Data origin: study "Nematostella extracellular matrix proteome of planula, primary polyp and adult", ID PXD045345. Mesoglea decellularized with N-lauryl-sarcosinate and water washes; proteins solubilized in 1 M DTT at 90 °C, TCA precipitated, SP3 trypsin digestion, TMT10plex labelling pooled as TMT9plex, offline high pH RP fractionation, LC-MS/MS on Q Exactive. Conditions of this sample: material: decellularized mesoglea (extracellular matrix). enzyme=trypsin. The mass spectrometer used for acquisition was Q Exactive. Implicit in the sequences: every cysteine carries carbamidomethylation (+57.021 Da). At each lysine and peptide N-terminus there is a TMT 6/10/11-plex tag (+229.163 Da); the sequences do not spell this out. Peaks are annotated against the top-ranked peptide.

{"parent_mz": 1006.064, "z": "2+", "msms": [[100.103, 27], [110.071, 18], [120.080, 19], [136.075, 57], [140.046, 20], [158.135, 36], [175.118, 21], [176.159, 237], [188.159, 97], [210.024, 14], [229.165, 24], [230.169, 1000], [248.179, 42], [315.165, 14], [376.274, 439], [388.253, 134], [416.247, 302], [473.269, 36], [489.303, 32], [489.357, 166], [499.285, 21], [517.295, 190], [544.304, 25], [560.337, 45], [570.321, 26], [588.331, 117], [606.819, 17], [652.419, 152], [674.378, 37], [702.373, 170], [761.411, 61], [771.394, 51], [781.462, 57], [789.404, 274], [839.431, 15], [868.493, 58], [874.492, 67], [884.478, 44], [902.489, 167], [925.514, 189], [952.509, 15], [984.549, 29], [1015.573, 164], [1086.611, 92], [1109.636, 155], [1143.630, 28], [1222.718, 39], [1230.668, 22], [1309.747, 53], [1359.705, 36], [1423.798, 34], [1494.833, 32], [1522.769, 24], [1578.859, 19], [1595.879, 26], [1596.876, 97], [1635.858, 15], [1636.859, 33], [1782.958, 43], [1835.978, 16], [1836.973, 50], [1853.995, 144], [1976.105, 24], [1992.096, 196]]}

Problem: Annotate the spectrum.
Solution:
376.274: y1 +K
489.357: y2 +L
652.419: y3 +Y
781.462: y4 +E
868.493: y5 +S
925.514: y6 +G
1109.636: y8 +LA
1222.718: y9 +I
1309.747: y10 +S
1423.798: y11 +N
1494.833: y12 +A
1595.879: y13 +T
416.247: b1 +W
517.295: b2 +T
588.331: b3 +A
702.373: b4 +N
789.404: b5 +S
902.489: b6 +I
1015.573: b7 +L
1086.611: b8 +A
1143.630: b9 +G
1230.668: b10 +S
1359.705: b11 +E
1522.769: b12 +Y
1635.858: b13 +L
1578.859: y13-NH3
499.285: b2-H2O
570.321: b3-H2O
771.394: b5-H2O
884.478: b6-H2O
388.253: a1
489.303: a2
560.337: a3
674.378: a4
761.411: a5
874.492: a6
315.165: internal NSI
136.075: imm. Y
230.169: whole tag

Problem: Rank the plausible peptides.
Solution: WTANSILAGSEYLK
Estimated confidence: 99%

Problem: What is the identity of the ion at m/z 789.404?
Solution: The peak at m/z 789.404 belongs to b5, i.e. the first 5 residues (WTANS), charge 1+.

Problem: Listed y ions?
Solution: y1, y2, y3, y4, y5, y6, y8, y9, y10, y11, y12 and y13.

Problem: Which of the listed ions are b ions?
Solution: b1, b2, b3, b4, b5, b6, b7, b8, b9, b10, b11, b12 and b13.

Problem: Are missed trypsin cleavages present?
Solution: No, none.